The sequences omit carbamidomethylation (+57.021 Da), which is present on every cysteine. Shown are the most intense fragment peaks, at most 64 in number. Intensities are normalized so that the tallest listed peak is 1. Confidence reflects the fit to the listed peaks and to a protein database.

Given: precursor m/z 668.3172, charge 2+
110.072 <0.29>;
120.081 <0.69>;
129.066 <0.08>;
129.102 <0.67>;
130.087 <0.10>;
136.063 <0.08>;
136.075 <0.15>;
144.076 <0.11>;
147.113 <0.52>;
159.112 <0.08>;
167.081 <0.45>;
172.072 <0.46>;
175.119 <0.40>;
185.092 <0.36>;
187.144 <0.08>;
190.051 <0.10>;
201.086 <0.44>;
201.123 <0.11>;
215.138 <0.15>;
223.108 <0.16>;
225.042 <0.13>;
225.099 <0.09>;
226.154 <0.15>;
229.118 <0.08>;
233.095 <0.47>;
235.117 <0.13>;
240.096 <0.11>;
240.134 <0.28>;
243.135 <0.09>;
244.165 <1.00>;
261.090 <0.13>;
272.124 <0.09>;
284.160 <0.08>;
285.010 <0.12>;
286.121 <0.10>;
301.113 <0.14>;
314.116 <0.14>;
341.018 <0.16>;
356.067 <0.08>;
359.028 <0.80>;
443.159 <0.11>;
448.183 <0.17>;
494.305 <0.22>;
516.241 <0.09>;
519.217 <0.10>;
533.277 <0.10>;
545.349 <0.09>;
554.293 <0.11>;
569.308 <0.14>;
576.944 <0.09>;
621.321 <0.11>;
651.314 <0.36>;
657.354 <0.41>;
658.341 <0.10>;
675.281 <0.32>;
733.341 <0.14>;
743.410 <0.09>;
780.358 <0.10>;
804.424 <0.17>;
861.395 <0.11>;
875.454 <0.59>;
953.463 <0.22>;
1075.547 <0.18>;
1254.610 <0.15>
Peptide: EMAEAFGNEIPK
Match probability: 99%
Calculated mass: 1334.6177 Da
Precursor error: +1.6 ppm
Intensity explained: 41%
Bond coverage: 6 of 11
Protein match: AP-2 complex subunit alpha (411147, A0A7M7R6R9)
Residues: 141-152
Organism: Apis mellifera
Observed mass: 1334.620 Da
Ion assignments:
110.072 <0.29> (?);
120.081 <0.69> (immonium F);
129.066 <0.08> (?);
129.102 <0.67> (y1-H2O);
130.087 <0.10> (y1-NH3);
136.063 <0.08> (?);
136.075 <0.15> (?);
144.076 <0.11> (?);
147.113 <0.52> (y1);
159.112 <0.08> (?);
167.081 <0.45> (?);
172.072 <0.46> (?);
175.119 <0.40> (?);
185.092 <0.36> (?);
187.144 <0.08> (?);
190.051 <0.10> (?);
201.086 <0.44> (?);
201.123 <0.11> (?);
215.138 <0.15> (?);
223.108 <0.16> (?);
225.042 <0.13> (?);
225.099 <0.09> (?);
226.154 <0.15> (y2-H2O);
229.118 <0.08> (?);
233.095 <0.47> (a2);
235.117 <0.13> (?);
240.096 <0.11> (?);
240.134 <0.28> (?);
243.135 <0.09> (?);
244.165 <1.00> (y2);
261.090 <0.13> (b2);
272.124 <0.09> (internal AEA);
284.160 <0.08> (?);
285.010 <0.12> (?);
286.121 <0.10> (?);
301.113 <0.14> (internal GNE);
314.116 <0.14> (b3-H2O);
341.018 <0.16> (?);
356.067 <0.08> (?);
359.028 <0.80> (?);
443.159 <0.11> (b4-H2O);
448.183 <0.17> (internal FGNE);
494.305 <0.22> (?);
516.241 <0.09> (?);
519.217 <0.10> (?);
533.277 <0.10> (?);
545.349 <0.09> (?);
554.293 <0.11> (?);
569.308 <0.14> (?);
576.944 <0.09> (?);
621.321 <0.11> (?);
651.314 <0.36> (?);
657.354 <0.41> (y6);
658.341 <0.10> (?);
675.281 <0.32> (?);
733.341 <0.14> (?);
743.410 <0.09> (?);
780.358 <0.10> (?);
804.424 <0.17> (y7);
861.395 <0.11> (?);
875.454 <0.59> (y8);
953.463 <0.22> (?);
1075.547 <0.18> (y10);
1254.610 <0.15> (?)

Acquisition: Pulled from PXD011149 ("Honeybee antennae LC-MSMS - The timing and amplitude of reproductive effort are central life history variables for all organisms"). Biological source: Apis mellifera. Protein cleavage by trypsin. Recorded on Q Exactive.